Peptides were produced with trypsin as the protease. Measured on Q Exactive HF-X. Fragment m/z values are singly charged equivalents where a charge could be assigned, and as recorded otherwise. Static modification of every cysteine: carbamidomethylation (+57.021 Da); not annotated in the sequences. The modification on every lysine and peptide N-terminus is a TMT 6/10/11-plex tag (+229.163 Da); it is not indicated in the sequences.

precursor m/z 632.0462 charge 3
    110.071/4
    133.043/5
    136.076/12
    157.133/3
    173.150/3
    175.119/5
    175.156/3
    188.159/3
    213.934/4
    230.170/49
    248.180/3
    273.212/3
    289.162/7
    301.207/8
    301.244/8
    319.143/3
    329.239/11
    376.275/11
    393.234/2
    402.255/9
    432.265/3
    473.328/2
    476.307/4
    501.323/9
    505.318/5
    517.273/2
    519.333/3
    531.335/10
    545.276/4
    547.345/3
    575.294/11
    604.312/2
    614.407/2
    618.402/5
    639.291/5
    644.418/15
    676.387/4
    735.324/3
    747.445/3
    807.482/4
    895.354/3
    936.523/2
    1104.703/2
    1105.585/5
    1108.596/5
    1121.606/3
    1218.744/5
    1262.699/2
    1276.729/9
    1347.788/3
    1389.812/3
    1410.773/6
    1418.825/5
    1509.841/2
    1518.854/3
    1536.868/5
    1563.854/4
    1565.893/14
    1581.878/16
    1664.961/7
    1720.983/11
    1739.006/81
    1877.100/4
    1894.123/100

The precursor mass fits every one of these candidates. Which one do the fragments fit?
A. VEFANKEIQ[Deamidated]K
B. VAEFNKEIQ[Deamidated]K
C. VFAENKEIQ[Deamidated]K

VFAENKEIQ[Deamidated]K, candidate C.

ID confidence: 99%
Fragment matches: 1894.123 = parent+ | 230.170 = whole tag | 1565.893 = y9+ | 329.239 = b1+ | 376.275 = y1+ | 1276.729 = b7+ | 301.244 = a1+ | 1418.825 = y8+ | 505.318 = y2+ | 1218.744 = y6+ | 618.402 = y3+ | 476.307 = b2+ | 676.387 = b4+ | 1389.812 = b8+ | 747.445 = y4+ | 1518.854 = b9+ | 547.345 = b3+ | 1347.788 = y7+ | 1104.703 = y5+